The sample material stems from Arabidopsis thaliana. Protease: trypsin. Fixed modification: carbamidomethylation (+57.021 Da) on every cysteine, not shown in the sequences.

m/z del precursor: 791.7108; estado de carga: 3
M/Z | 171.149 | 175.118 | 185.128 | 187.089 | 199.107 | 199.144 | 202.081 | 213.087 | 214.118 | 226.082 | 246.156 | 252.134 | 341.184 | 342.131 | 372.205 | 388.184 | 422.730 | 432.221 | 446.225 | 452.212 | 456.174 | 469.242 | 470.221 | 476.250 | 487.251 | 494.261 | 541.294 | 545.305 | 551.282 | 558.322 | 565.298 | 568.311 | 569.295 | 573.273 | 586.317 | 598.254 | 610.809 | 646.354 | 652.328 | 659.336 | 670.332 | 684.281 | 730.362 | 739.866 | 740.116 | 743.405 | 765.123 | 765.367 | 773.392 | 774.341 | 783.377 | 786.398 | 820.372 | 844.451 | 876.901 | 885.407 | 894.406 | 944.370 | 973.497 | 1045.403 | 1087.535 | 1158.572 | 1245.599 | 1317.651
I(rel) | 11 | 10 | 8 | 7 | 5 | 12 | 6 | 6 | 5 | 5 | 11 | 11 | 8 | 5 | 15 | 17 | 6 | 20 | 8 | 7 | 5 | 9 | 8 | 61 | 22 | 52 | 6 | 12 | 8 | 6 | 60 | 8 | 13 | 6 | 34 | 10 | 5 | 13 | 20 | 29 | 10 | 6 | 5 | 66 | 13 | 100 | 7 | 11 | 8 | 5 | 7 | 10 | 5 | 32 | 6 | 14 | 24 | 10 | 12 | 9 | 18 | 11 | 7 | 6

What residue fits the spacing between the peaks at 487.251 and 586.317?
The separation is 99.066, consistent with valine (V) at residue mass 99.068.

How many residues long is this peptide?
23 amino acid residues.

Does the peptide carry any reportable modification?
None to report.

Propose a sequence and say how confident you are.
VVSSNVPDENSSANETPTLGEAR
Confidence: 0.99

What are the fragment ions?
175.118 -> y1+, 246.156 -> y2+, 432.221 -> y4+, 545.305 -> y5+, 646.354 -> y6+, 743.405 -> y7+, 372.205 -> y7++, 844.451 -> y8+, 422.730 -> y8++, 973.497 -> y9+, 1087.535 -> y10+, 1158.572 -> y11+, 1245.599 -> y12+, 894.406 -> y17++, 199.144 -> b2+, 487.251 -> b5+, 586.317 -> b6+, 885.407 -> y17-H2O++, 469.242 -> b5-H2O+, 470.221 -> b5-NH3+, 568.311 -> b6-H2O+, 569.295 -> b6-NH3+, 171.149 -> a2+, 558.322 -> a6+, 199.107 -> int TP, 202.081 -> int SN, 213.087 -> int PD, 214.118 -> int NV, 342.131 -> int PDE, 388.184 -> int VSSN, 456.174 -> int PDEN

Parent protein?
Serine/threonine-protein kinase RUNKEL (RUK, F4JY37), residues 438 to 460; the same sequence is also encoded elsewhere (other genes: 1).